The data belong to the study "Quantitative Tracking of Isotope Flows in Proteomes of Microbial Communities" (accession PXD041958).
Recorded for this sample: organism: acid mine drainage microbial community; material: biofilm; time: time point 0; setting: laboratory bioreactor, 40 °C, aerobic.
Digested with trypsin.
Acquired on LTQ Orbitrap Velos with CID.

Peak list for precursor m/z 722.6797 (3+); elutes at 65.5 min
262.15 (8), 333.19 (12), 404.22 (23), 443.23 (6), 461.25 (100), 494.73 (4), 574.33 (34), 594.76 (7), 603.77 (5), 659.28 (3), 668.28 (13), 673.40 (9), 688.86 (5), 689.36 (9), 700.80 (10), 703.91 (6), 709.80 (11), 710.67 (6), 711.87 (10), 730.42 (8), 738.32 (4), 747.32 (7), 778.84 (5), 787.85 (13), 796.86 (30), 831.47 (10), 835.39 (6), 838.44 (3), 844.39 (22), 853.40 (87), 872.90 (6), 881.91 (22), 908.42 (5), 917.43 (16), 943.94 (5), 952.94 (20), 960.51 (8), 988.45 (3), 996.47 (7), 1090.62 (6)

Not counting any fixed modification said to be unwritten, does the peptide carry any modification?
No, none.

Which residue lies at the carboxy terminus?
The residue is arginine (R).

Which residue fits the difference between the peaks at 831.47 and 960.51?
Difference 129.04, in line with glutamate (E) (residue mass 129.04).

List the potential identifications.
* TRGSTPQMESMETGVLGAASR (confidence 99%)

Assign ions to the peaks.
262.15 (y2) | 333.19 (y3) | 404.22 (y4) | 443.23 (y5-H2O) | 461.25 (y5) | 494.73 (b9 2+) | 574.33 (y6) | 594.76 (b11-H2O 2+) | 603.77 (b11 2+) | 659.28 (b12-H2O 2+) | 668.28 (b12 2+) | 673.40 (y7) | 709.80 (b13-H2O 2+) | 730.42 (y8) | 738.32 (b14-H2O 2+) | 747.32 (b14 2+) | 787.85 (b15-H2O 2+) | 796.86 (b15 2+) | 831.47 (y9) | 844.39 (b16-H2O 2+) | 853.40 (b16 2+) | 872.90 (b17-H2O 2+) | 881.91 (b17 2+) | 908.42 (b18-H2O 2+) | 917.43 (b18 2+) | 943.94 (b19-H2O 2+) | 952.94 (b19 2+) | 960.51 (y10) | 988.45 (b9) | 996.47 (b20 2+)

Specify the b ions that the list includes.
b9, b11, b12, b14, b15, b16, b17, b18, b19 and b20.

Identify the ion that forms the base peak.
Assignment for m/z 461.25: y5, i.e. the last 5 residues (GAASR), charge 1+.